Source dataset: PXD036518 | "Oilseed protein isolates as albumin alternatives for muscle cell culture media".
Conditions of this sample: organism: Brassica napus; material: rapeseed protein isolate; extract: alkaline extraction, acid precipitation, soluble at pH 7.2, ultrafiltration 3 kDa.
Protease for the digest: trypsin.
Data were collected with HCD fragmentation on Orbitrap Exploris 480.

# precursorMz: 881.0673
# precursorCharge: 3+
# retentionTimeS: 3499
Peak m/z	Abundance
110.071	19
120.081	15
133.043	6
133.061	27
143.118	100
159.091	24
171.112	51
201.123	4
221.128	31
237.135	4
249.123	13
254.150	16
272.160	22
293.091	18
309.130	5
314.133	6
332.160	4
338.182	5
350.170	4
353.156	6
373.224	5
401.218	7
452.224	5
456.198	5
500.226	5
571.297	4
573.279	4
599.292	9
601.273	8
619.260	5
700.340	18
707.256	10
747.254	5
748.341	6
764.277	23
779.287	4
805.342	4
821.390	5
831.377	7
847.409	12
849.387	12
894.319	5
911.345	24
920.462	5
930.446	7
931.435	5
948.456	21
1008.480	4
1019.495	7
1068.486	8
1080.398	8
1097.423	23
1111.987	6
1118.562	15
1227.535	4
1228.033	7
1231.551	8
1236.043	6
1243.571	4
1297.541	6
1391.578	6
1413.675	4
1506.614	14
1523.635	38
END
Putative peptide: AVTFTFNTHVPESIWFGHNYC(+57.02)N (confidence 0.99)
PTMs: carbamidomethylation on C21
Elemental formula: C122H165N31O34S
Monoisotopic mass: 2640.1856 Da
Error: -2.1 ppm
Intensity explained: 78%
Cleavages seen: 12 of 21
Precursor neutral mass: 2640.180 Da
Cleavage: one end was not made by the enzyme
Order taken from the database: A1-V2, T5-H9, P11-E12, S13-I14, H18-Y20
Explained peaks: 110.071 -> H immonium; 120.081 -> F immonium; 133.043 -> C(cam) immonium; 133.061 -> y_1; 143.118 -> a_2; 159.091 -> W immonium; 171.112 -> b_2; 201.123 -> int(VT); 221.128 -> int(TF-CO); 237.135 -> int(HV); 249.123 -> int(TF); 254.150 -> b_3-H2O; 272.160 -> b_3; 293.091 -> y_2; 309.130 -> int(GHN); 314.133 -> int(PES); 332.160 -> int(TFT-H2O); 338.182 -> int(THV); 350.170 -> int(TFT); 353.156 -> int(NTH); 401.218 -> b_4-H2O; 452.224 -> int(NTHV); 456.198 -> int(FGHN); 500.226 -> int(FNTH); 707.256 -> y_5; 747.254 -> y_6-NH3; 764.277 -> y_6; 894.319 -> y_7-NH3; 911.345 -> y_7; 1019.495 -> b_9; 1080.398 -> y_8-NH3; 1097.423 -> y_8; 1111.987 -> y_18^2+; 1118.562 -> b_10; 1227.535 -> y_20-NH3^2+; 1228.033 -> y_20-NH3^2+ 13C; 1236.043 -> y_20^2+; 1297.541 -> y_10; 1413.675 -> b_13-H2O; 1506.614 -> y_12-NH3; 1523.635 -> y_12